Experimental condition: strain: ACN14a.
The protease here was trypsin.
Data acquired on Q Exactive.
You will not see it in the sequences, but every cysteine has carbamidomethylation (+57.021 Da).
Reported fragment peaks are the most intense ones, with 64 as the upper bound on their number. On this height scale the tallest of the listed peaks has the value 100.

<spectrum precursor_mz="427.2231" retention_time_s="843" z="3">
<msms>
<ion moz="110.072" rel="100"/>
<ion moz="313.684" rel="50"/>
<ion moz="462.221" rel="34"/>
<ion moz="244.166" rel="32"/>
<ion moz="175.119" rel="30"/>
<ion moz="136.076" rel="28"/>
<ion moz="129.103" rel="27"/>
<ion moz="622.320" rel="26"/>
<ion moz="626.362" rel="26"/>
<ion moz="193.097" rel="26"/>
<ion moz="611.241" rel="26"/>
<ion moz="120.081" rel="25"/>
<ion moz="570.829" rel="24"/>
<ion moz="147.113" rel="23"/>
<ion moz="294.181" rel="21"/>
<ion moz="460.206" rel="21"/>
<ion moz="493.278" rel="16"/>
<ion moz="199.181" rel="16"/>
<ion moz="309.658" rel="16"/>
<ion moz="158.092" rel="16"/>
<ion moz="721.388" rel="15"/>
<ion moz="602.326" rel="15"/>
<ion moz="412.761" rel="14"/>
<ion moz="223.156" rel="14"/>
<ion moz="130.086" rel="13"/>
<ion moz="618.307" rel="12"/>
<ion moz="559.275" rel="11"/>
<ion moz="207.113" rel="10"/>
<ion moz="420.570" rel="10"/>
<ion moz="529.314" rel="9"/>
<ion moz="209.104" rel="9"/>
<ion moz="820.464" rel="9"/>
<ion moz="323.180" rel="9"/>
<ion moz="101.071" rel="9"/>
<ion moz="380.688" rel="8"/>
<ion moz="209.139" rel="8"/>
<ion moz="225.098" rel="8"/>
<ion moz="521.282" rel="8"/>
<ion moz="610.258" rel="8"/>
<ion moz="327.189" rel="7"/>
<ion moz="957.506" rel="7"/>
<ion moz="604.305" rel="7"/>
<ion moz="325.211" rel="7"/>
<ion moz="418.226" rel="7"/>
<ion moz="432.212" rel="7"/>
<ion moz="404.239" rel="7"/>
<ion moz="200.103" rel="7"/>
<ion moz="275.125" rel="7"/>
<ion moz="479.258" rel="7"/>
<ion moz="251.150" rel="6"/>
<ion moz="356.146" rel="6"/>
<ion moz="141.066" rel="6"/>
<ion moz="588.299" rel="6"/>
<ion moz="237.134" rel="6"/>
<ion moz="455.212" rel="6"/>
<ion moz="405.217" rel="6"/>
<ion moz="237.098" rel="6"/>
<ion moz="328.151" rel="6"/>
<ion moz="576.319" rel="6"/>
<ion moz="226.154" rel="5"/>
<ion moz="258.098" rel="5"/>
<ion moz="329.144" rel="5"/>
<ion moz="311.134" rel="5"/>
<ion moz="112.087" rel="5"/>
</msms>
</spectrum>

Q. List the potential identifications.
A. NAHHVVEAQFK (confidence 0.99)

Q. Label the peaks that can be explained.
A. 147.113 [y1], 294.181 [y2], 493.278 [y4], 622.320 [y5], 721.388 [y6], 820.464 [y7], 957.506 [y8], 479.258 [y8²⁺], 460.206 [b4], 559.275 [b5], 129.103 [y1-H2O], 130.086 [y1-NH3], 405.217 [y3-NH3], 604.305 [y5-H2O], 158.092 [a2], 432.212 [a4], 311.134 [int(EAQ-H2O)], 329.144 [int(EAQ)], 101.071 [imm Q], 110.072 [imm H], 120.081 [imm F]